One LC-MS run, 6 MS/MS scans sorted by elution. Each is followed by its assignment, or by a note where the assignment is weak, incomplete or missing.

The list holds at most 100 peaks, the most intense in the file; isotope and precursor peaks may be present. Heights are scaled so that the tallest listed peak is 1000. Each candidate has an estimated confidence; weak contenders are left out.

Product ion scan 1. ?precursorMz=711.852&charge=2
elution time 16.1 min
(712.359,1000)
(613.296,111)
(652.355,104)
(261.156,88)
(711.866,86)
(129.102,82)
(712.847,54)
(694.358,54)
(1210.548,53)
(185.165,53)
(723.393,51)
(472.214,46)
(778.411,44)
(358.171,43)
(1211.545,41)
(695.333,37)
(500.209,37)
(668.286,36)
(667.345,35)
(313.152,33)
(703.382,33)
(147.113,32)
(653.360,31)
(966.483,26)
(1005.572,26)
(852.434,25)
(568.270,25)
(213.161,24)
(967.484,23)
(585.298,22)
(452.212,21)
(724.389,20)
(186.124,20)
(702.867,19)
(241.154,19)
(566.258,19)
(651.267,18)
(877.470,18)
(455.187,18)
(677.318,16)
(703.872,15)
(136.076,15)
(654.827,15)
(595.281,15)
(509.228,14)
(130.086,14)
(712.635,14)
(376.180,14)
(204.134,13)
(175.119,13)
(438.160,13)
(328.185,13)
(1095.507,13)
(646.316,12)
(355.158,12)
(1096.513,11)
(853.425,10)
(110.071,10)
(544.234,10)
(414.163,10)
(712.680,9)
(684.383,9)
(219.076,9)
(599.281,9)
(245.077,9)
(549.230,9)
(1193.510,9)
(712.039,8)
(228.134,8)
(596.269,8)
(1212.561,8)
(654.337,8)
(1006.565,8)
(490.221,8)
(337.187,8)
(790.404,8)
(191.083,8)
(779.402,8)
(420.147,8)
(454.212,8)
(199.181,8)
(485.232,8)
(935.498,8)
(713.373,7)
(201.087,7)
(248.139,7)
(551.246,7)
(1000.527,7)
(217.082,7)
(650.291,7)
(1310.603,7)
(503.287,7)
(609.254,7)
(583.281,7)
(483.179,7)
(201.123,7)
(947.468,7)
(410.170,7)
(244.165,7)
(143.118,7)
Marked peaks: immonium H at 110.071, y1+ at 175.119, a2+ at 185.165, b2+ at 213.161, b3+ at 328.185, y11-H2O++ at 646.316, y5+ at 652.355, y5+ isotope at 653.360, y6+ at 723.393, y7+ at 852.434, y8+ at 966.483, y8+ isotope at 967.484, y9+ at 1095.507, y9+ isotope at 1096.513, y10-NH3+ at 1193.510, y10+ at 1210.548, y10+ isotope at 1211.545
Candidates, best first:
1) IVDENEAPNLH(ox)R (low)
2) IVDENEAP(ox)NLHR (very low)
The peaks do not settle the modification site.
Precursor neutral mass: 1421.689 Da

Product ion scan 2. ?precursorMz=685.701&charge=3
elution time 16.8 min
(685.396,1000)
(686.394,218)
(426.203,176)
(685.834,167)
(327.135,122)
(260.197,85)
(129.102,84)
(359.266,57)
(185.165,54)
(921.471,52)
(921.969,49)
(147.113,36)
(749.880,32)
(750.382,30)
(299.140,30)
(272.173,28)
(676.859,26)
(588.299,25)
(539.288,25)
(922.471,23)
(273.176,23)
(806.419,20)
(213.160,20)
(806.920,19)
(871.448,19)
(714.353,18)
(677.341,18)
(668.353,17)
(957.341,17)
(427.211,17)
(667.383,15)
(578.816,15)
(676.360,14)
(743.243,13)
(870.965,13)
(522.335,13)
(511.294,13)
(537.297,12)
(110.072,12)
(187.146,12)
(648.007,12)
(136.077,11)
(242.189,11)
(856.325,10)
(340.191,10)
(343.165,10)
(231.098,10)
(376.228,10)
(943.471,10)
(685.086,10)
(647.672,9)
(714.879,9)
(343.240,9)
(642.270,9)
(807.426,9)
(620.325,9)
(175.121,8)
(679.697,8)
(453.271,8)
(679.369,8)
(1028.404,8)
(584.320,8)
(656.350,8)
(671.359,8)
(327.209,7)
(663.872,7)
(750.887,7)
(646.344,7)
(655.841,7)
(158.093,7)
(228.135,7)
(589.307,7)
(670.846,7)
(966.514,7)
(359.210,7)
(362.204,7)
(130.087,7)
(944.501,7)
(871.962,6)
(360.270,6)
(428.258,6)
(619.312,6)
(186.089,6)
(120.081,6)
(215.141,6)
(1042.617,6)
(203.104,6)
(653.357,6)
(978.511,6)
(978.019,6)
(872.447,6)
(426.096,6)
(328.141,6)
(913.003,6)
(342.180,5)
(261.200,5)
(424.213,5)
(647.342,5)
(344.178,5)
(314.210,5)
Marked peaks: immonium H at 110.072, y1-H2O+ at 129.102, y1-NH3+ at 130.087, y1+ at 147.113, a2+ at 185.165, b2+ at 213.160, b3+ at 314.210, y3+ at 362.204, y5+ at 588.299, y5+ isotope at 589.307, y11++ at 620.325, b13-H2O++ at 668.353, y12++ at 670.846, b13++ at 677.341, p-H2O+++ at 679.369, y13++ at 714.353, y14++ at 749.880, y14++ isotope at 750.382, y14++ 2nd isotope at 750.887, y15++ at 806.419, y15++ isotope at 806.920, y15++ 2nd isotope at 807.426, y17++ at 921.471, y17++ isotope at 921.969, y17++ 2nd isotope at 922.471, y8+ at 944.501, y18++ at 978.019
Candidates, best first:
1) VLTEIASTSAHDKLPESQK as its M+1 isotope (high)
Cleavages seen: 13 of 18 | Protein match: Selenocysteine-specific elongation factor (selB, Q6LXL4) | Precursor neutral mass: 2054.081 Da (M+1 peak)

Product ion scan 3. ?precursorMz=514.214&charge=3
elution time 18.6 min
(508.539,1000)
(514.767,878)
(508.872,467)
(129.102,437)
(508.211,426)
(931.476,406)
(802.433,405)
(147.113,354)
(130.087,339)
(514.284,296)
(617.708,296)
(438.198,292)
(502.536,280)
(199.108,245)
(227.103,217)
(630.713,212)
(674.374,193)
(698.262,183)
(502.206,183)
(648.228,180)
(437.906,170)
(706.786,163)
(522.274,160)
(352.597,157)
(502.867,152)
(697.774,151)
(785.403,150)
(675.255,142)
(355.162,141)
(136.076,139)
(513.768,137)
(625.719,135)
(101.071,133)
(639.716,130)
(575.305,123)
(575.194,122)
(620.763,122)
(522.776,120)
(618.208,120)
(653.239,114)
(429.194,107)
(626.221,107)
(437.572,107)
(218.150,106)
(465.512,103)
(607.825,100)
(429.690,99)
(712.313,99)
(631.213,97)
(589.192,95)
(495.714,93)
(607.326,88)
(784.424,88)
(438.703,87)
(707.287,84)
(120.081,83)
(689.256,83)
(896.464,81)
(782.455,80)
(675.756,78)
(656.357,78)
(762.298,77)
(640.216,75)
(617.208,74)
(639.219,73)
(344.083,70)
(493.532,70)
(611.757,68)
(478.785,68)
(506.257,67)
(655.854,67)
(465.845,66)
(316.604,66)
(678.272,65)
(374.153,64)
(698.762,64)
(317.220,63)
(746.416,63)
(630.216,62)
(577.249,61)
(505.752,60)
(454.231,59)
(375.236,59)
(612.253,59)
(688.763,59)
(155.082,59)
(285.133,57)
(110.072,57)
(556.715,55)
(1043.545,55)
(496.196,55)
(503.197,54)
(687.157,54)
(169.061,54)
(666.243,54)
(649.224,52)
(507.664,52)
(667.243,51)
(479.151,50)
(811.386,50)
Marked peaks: -
Candidates, best first: no confident match
Precursor neutral mass: 1539.620 Da

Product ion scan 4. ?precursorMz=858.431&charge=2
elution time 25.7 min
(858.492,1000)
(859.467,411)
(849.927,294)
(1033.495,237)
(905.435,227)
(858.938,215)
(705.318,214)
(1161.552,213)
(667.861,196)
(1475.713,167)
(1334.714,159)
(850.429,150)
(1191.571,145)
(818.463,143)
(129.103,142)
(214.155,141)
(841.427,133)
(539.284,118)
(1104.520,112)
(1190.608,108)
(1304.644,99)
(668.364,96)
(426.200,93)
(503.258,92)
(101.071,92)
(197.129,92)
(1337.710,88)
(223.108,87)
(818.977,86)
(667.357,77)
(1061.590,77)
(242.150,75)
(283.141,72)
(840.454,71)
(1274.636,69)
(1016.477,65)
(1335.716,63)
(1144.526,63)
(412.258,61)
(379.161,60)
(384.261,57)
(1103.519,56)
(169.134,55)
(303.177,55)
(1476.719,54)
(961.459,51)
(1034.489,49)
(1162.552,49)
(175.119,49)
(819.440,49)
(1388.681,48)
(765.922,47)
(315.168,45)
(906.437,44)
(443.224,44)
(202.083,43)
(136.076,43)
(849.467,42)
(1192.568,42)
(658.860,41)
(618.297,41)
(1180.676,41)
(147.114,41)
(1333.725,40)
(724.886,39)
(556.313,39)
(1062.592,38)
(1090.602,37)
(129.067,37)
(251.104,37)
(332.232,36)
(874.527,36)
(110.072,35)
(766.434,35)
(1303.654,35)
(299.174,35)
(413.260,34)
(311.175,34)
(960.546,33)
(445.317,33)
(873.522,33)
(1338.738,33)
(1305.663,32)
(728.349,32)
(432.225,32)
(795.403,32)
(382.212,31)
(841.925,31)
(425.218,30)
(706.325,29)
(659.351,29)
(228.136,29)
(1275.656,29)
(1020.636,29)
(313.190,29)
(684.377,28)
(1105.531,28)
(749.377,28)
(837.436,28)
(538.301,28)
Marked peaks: immonium Q at 101.071, y1-H2O+ at 129.103, immonium Y at 136.076, y1+ at 147.114, a2+ at 223.108, b2+ at 251.104, y3+ at 332.232, b3+ at 379.161, y4+ at 445.317, p-NH3++ at 849.927, p-NH3++ isotope at 850.429, y9+ at 960.546, y10+ at 1061.590, y10+ isotope at 1062.592, y12+ at 1337.710
Candidates, best first:
1) SYQFETESN(deam)ALIGKK (medium)
Precursor neutral mass: 1714.847 Da

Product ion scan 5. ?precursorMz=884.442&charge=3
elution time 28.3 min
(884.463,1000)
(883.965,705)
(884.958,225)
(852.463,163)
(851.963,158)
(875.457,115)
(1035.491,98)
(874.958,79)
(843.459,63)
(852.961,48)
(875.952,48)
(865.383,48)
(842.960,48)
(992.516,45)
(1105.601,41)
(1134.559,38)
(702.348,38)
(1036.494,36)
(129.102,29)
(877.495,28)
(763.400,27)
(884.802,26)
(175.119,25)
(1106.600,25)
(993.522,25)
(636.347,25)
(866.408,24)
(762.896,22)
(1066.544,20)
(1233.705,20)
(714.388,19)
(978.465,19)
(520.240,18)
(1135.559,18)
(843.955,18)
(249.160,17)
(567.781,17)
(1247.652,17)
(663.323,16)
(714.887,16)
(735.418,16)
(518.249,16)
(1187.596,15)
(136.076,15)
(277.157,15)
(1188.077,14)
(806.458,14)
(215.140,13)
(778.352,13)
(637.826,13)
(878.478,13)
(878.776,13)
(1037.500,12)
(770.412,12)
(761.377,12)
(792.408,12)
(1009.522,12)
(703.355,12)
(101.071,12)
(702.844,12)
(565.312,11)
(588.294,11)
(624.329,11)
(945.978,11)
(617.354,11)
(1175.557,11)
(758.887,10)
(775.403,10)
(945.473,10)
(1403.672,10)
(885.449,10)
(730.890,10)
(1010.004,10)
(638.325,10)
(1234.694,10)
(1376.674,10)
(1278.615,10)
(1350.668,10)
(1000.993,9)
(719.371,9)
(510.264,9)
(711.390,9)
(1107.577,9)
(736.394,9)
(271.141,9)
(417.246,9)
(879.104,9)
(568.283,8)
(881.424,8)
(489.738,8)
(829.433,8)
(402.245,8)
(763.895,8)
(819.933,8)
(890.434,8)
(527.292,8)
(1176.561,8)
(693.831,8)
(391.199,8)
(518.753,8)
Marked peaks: immonium Q at 101.071, immonium Y at 136.076, y1+ at 175.119, a2+ at 249.160, int GNV at 271.141, b2+ at 277.157, b3+ at 391.199, y8++ at 489.738, y9++ at 518.249, y9++ isotope at 518.753, b4+ at 520.240, y10++ at 567.781, y10++ isotope at 568.283, b10++ at 588.294, y11++ at 624.329, b11++ at 637.826, b11++ isotope at 638.325, y5+ at 663.323, b12-NH3++ at 693.831, b12++ at 702.348, b12++ isotope at 702.844, b13++ at 758.887, b6+ at 761.377, y6+ at 778.352, y7+ at 865.383, y16++ at 881.424, y17++ at 945.473, y17++ isotope at 945.978, y8+ at 978.465, y18-NH3++ at 1000.993, y18++ at 1009.522, y9+ at 1035.491, y9+ isotope at 1036.494, y9+ 2nd isotope at 1037.500, y10+ at 1134.559, y10+ isotope at 1135.559, b10+ at 1175.557, b10+ isotope at 1176.561, y21++ at 1187.596, y11+ at 1247.652, y12+ at 1376.674, b12+ at 1403.672
Candidates, best first:
1) IYNELQKDGNVELVGLSDMNKDR as its M+1 isotope (high)
Cleavages seen: 16 of 22 | Protein match: UDP-N-acetylglucosamine 3-dehydrogenase (MMP0352, Q6M0B9) | Precursor neutral mass: 2650.304 Da (M+1 peak)

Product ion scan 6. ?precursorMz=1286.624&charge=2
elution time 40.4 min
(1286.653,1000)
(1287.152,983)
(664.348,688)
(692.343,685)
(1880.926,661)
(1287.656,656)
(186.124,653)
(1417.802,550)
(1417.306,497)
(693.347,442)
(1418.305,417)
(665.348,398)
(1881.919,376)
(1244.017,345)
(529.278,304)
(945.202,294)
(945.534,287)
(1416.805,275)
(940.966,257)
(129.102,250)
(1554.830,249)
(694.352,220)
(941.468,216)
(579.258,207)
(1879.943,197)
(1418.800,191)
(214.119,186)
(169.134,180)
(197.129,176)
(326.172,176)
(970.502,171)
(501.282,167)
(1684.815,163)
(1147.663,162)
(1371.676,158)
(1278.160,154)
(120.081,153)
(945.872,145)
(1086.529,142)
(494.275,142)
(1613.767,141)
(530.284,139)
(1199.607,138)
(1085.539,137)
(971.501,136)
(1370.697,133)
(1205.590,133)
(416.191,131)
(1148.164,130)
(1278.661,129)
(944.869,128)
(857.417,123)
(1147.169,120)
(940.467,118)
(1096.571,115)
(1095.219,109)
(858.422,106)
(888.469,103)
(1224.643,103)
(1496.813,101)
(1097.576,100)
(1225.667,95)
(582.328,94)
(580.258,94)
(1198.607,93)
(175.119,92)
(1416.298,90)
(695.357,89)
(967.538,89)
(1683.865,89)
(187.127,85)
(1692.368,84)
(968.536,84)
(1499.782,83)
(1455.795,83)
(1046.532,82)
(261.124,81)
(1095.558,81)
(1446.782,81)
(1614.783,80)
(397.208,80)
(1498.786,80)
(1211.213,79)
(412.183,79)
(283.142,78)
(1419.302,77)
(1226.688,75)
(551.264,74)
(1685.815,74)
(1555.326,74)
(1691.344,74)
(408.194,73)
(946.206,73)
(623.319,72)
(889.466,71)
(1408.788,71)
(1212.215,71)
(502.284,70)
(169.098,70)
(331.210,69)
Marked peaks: immonium F at 120.081, y1+ at 175.119, b2+ at 261.124, y3+ at 331.210, b3+ at 408.194, y4+ at 494.275, int PFGGGI at 529.278, int PFGGGI isotope at 530.284, a6+ at 551.264, b6+ at 579.258, b6+ isotope at 580.258, y5+ at 623.319, a7+ at 664.348, a7+ isotope at 665.348, b7+ at 692.343, b7+ isotope at 693.347, b7+ 2nd isotope at 694.352, b7+ 3rd isotope at 695.357, y7+ at 857.417, y7+ isotope at 858.422, b9+ at 888.469, b9+ isotope at 889.466, y17++ at 940.966, y17++ isotope at 941.468, y8+ at 970.502, y8+ isotope at 971.501, y9+ at 1085.539, y10+ at 1198.607, y14+ at 1613.767, y14+ isotope at 1614.783, y15+ at 1684.815, y15+ isotope at 1685.815, y17+ at 1880.926, y17+ isotope at 1881.919
Candidates, best first:
1) YPFGGGIPVAN(deam)QGDIDIYAEYGVR (low)
2) YPFGGGIPVANQ(deam)GDIDIYAEYGVR (low)
The peaks do not settle the modification site.
Protein match: Tetrahydromethanopterin S-methyltransferase subunit E (mtrE, Q6LWZ4) | Precursor neutral mass: 2571.233 Da

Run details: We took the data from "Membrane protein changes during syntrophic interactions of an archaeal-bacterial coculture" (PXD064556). Species in the dataset: Nitratidesulfovibrio vulgaris str. Hildenborough and Methanococcus maripaludis S2. Stationary-phase cells pelleted, washed, sonicated in Tris; 100 µg protein reduced, alkylated and trypsin-digested by protein aggregation capture; peptides analysed by EASY nanoLC1000 with Orbitrap Exploris 480 MS/MS, label-free. Sample details: treatment: monoculture; material: whole cells; medium: CCMA medium, anaerobic, 37 °C; time: stationary phase. The proteins underwent trypsin digestion. MS2 spectra: HCD, acquired on Orbitrap Exploris 480.